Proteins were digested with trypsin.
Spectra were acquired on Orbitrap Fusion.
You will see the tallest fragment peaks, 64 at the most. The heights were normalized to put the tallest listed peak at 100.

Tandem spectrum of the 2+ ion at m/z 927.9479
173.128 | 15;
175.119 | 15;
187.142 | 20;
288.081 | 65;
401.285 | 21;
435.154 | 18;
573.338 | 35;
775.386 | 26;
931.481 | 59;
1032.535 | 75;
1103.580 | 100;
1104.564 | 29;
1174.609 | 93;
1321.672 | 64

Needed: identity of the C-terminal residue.
Arginine (R).

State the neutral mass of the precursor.
Taking the proton mass 1.00728 off the m/z and then multiplying by 2 gives 1853.881 Da.

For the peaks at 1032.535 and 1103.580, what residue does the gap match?
That is a gap of 71.045, so it matches alanine (A) (residue mass 71.037).

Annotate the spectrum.
175.119 y1 +R; 401.285 y3 +LL; 573.338 y5 +GD; 775.386 y7 +SD; 931.481 y9 +GV; 1032.535 y10 +T; 1103.580 y11 +A; 1174.609 y12 +A; 1321.672 y13 +F; 288.081 b3 +GDD

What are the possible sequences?
GDDVFFAATGVSDGDLLR
Match confidence: 0.99

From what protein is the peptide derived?
Fructose-1,6-bisphosphatase class II (A0A499Q5H8), residues 341 to 358 (shared; other genes: 1).

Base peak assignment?
m/z: 1103.580 | Ion: y11 | Description: the last 11 residues (ATGVSDGDLLR), charge 1+

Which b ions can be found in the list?
b3.